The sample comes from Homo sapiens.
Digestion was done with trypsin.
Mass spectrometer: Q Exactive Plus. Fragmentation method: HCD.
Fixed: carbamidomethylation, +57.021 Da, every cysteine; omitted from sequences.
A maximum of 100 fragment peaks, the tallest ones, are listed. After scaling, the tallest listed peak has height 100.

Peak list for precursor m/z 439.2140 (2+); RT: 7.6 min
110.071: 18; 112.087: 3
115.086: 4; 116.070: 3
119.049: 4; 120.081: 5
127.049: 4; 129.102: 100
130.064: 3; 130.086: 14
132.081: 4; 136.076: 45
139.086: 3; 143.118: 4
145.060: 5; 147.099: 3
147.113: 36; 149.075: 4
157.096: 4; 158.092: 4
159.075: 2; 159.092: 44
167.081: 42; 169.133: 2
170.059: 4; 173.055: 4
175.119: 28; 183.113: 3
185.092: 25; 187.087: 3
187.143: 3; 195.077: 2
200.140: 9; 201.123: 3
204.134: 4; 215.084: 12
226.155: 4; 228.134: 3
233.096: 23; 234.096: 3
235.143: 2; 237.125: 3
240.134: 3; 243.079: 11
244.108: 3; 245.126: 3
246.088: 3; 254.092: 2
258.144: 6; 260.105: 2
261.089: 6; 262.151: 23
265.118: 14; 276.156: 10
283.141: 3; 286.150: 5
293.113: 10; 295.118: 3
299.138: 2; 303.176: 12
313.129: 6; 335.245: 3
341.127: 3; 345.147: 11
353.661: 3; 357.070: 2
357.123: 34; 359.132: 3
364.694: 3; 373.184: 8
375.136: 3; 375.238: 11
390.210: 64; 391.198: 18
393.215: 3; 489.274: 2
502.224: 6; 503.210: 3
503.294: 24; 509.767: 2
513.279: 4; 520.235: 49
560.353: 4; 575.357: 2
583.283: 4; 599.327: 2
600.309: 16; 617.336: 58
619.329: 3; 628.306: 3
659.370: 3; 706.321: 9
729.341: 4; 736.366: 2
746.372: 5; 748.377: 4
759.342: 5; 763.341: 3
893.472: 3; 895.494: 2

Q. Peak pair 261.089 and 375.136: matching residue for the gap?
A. Peak-to-peak difference 114.047; matches asparagine (N), residue mass 114.043.

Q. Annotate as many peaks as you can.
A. y1 (175.119); y2 (303.176); y3 (390.210); y4 (503.294); y5 (617.336); y6 (748.377); b2 (261.089); b3 (375.136); y1-NH3 (158.092); y2-NH3 (286.150); y3-NH3 (373.184); y5-H2O (599.327); y5-NH3 (600.309); b2-H2O (243.079); b3-H2O (357.123); a2 (233.096); R-NH3 immonium (112.087)

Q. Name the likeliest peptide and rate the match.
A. EMNLSQR - 99%

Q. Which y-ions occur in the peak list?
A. y1, y2, y3, y4, y5 and y6.

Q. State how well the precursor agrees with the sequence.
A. The computed m/z is 439.2135; the error is therefore +1.2 ppm.

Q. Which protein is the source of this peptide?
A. Probable ATP-dependent RNA helicase DHX37 (DHX37, Q8IY37), residues 321 to 327.

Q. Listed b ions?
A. b2 and b3.